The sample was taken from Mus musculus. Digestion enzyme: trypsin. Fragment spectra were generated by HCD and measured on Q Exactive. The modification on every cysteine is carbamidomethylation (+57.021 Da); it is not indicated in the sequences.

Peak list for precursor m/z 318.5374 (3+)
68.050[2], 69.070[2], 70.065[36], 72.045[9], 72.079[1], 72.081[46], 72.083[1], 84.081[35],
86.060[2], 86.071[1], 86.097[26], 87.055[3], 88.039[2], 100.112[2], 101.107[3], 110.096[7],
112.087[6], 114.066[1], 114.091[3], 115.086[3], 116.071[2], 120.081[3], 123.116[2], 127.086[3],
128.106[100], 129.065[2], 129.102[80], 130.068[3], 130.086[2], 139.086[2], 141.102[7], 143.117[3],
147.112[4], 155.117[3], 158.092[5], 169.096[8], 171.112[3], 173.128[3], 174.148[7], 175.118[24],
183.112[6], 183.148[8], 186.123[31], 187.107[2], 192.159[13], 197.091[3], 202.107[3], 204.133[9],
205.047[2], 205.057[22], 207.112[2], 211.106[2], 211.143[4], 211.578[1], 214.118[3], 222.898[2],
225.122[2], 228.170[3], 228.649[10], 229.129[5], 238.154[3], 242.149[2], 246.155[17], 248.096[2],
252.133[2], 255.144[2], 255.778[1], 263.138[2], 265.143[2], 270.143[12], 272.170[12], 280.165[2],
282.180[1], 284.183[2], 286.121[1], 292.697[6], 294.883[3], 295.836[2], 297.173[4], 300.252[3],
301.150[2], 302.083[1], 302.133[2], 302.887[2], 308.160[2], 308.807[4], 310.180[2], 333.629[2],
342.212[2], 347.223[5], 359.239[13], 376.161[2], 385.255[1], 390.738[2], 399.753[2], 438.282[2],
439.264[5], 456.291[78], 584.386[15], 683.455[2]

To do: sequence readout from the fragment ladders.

The 3+ precursor at m/z 318.5374 corresponds to a neutral mass of 952.590 Da.

y series, read from the C-terminus, beginning at water plus a proton (19.018):
y1 175.118: +156.100 = R
y2 272.170: +97.052 = P
y3 385.255: +113.085 = L/I
y4 456.291: +71.036 = A
Last y ion to whole peptide (MH+): 497.31 = a gap (residues unknown)

b series (read from the N-terminus; start 1.007, a proton):
b2 228.170: +227.163 = tentatively K + V, order unknown
b3 342.212: +114.042 = N

Between the cleavages of b 342.212 and y 456.291, by the precursor mass: 156.10 = R

Result: {227.163}NRALPR, incomplete where a mass is shown. Mass does not tell L from I, so L stands for either.

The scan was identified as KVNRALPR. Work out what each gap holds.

227.163: KV, 227.163 by calculation
The peptide's calculated mass is 952.593 Da.

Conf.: confident, 99%
Peak assignments: 456.291 (y4), 72.081 (imm. V), 70.065 (imm. P), 84.081 (imm. K-17), 86.097 (imm. L/I), 175.118 (y1), 272.170 (y2), 228.649 (y4(2+)), 112.087 (imm. R-17), 439.264 (y4-17), 158.092 (y1-17), 211.143 (b2-17), 228.170 (b2), 101.107 (a1), 87.055 (imm. N), 438.282 (y4-18), 342.212 (b3), 255.144 (y2-17), 282.180 (int(ALP)), 385.255 (y3)